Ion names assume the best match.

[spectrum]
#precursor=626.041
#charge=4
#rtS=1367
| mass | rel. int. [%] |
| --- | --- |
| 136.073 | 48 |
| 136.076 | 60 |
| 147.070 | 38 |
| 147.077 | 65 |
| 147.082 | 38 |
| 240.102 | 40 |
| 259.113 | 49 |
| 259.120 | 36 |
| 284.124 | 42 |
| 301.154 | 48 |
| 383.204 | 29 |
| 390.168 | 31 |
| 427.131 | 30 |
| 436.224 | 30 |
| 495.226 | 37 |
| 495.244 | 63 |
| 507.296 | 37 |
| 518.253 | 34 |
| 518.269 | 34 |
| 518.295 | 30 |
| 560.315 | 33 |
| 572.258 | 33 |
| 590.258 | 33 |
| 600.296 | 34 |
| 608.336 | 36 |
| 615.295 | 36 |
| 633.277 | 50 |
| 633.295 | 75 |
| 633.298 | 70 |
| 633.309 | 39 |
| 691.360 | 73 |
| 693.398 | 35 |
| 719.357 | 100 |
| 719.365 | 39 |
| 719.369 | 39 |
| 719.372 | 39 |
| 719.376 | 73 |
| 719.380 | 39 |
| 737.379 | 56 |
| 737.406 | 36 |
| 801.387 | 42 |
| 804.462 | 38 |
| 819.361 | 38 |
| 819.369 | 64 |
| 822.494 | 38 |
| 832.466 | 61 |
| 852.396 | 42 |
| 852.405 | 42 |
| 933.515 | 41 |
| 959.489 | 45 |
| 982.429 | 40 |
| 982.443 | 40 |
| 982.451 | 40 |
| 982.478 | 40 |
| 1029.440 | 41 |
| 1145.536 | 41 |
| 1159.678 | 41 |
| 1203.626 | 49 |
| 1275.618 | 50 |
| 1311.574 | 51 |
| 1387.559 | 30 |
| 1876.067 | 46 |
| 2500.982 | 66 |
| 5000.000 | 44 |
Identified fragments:
Imm-Y	136.076
y1	147.077
internal EGP	284.124
b3	383.204
internal PEY	390.168
b4-H2O	436.224
y4	518.269
internal WDRN	572.258
internal PRAPW	608.336
y5-H2O	615.295
y10^2	633.277
y5	633.295
b6-H2O	719.365
b6	737.379
y6	819.369
b7-H2O	832.466
y7	982.443
b11-H2O	1275.618
Suggested sequence: EPRAPWIEQEGPEYWDRNTQ 90%
PTMs: none | Calculated mass: 2500.1408 Da | Bond coverage: 8 of 19 | Species: Homo sapiens | Order taken from the database: E1-R3, A4-W6, I7-E10, G11-E13, R17-T19

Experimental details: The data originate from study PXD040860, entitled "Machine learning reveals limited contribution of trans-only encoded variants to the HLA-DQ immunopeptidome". Sample from Homo sapiens. The sample: run type: fraction series; strain: IHW09023; material: HLA-homozygous B lymphoblastoid cells; medium: RPMI with 15% fetal bovine serum and sodium pyruvate; extract: HLA-DQ-bound peptides (SPVL3 antibody affinity eluate); fraction: RP-HPLC fraction 22. Sample preparation did not include digestion with a protease. Data were collected on TripleTOF 5600.